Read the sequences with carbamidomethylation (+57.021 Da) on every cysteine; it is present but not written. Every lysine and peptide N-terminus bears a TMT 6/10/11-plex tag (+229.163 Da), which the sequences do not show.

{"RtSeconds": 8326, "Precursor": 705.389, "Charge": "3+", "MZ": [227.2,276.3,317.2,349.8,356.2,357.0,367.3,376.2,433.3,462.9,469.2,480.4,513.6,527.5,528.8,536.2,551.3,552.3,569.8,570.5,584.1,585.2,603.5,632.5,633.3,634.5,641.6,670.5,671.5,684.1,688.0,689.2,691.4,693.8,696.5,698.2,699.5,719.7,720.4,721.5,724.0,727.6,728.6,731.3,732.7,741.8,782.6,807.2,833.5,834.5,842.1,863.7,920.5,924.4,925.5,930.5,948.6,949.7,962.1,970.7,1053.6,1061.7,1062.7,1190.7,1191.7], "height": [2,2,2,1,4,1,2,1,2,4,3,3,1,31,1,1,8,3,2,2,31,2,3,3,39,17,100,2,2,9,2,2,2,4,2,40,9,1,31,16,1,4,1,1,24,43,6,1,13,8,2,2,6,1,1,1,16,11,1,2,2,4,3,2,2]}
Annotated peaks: y5 (633.3); y6 (720.4); y7 (833.5); y8 (948.6); y9 (1061.7); y13++ (782.6); b2 (480.4); b3 (551.3); b6++ (462.9); b7++ (527.5); b8++ (584.1); b9++ (641.6); b10++ (698.2); b11++ (741.8); b14++ (920.5); b15++ (970.7); b9-H2O++ (632.5); b11-H2O++ (732.7); p-H2O+++ (699.5); b3 13C (552.3); y5 13C (634.5); y6 13C (721.5); y7 13C (834.5); y8 13C (949.7); y9 13C (1062.7)
First choice: HIAFPEELDLSPFLTR
Probability correct: 99%
Modified residues: only the fixed ones
Theoretical neutral mass: 2113.1411 Da
Share of listed intensity explained: 86%
Bond coverage: 10 of 15
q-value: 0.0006

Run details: The sample was sourced from Paratrimastix pyriformis. Sample conditions: material: cells; tmt channels: differential centrifugation subcellular fractions (LOPIT). Proteolytic enzyme: trypsin. MS/MS on Orbitrap Fusion, fragmentation by CID. Fragments were measured at unit resolution, so match them within 0.5 m/z.